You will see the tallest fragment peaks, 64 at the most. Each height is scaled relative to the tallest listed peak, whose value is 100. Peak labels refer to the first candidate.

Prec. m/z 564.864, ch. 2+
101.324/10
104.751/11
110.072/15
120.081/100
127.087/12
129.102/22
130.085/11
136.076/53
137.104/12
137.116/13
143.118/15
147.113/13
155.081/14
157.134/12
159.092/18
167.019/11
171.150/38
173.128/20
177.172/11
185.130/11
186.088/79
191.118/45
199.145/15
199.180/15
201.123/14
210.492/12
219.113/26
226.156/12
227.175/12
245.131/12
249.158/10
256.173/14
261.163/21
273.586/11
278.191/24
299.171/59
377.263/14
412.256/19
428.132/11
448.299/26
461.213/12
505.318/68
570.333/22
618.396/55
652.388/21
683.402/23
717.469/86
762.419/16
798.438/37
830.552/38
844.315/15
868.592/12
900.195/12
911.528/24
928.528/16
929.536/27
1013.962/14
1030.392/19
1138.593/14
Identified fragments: 278.191 y2 +PR[+6.0201]; 377.263 y3 +V; 448.299 y4 +A; 505.318 y5 +G; 618.396 y6 +L; 717.469 y7 +V; 830.552 y8 +I; 186.088 b2 +AN; 299.171 b3 +L; 412.256 b4 +I; 261.163 y2-NH3
Plausible peptides:
1. ANLIVLGAVPR[+6.0201] | high
Modifications: a heavy SILAC label on R11
Chemical formula: C45[13C]6H91N15O13
Monoisotopic mass: 1127.7122 Da
Backbone bonds with an ion: 8 of 10
From protein: Armadillo repeat-containing protein 8 (ARMC8, Q8IUR7)
Residues: 55-65
Taxon: Homo sapiens
Stretches of unproven order: A1-N2, P10-R11

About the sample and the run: The origin of the sample is Homo sapiens. Digestion protease: trypsin. Measured on Q Exactive (HCD).